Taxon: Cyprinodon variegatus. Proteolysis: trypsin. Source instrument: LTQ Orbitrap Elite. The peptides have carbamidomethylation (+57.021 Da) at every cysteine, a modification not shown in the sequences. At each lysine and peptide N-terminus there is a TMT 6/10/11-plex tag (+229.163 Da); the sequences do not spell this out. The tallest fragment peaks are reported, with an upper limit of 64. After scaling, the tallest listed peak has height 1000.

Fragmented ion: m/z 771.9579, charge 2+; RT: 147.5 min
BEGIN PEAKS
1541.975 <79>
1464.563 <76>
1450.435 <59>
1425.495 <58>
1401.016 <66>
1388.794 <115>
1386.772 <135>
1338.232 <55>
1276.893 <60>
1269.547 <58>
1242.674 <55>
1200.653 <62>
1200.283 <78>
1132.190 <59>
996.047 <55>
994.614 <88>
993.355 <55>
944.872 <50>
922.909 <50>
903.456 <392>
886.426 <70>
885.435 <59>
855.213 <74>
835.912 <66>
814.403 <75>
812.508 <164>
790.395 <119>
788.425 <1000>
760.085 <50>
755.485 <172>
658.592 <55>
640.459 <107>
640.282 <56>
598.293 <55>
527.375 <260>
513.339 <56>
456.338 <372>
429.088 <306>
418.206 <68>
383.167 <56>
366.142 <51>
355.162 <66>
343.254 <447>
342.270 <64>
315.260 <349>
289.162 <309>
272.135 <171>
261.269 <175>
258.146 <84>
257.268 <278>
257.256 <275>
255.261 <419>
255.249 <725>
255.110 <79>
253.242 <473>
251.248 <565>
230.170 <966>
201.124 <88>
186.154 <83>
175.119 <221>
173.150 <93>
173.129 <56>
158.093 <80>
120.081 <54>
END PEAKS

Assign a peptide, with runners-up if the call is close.
* ILAIN(+0.98)GLSLENR	near certain

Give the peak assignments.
{"175.119": "y1", "289.162": "y2", "418.206": "y3", "788.425": "y7", "903.456": "y8", "1200.653": "y11", "343.254": "b1", "456.338": "b2", "527.375": "b3", "640.459": "b4", "755.485": "b5", "812.508": "b6", "158.093": "y1-NH3", "272.135": "y2-NH3", "885.435": "y8-H2O", "886.426": "y8-NH3", "994.614": "b8-H2O", "315.260": "a1", "258.146": "internal GLS", "230.170": "whole tag"}

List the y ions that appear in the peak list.
y1, y2, y3, y7, y8 and y11.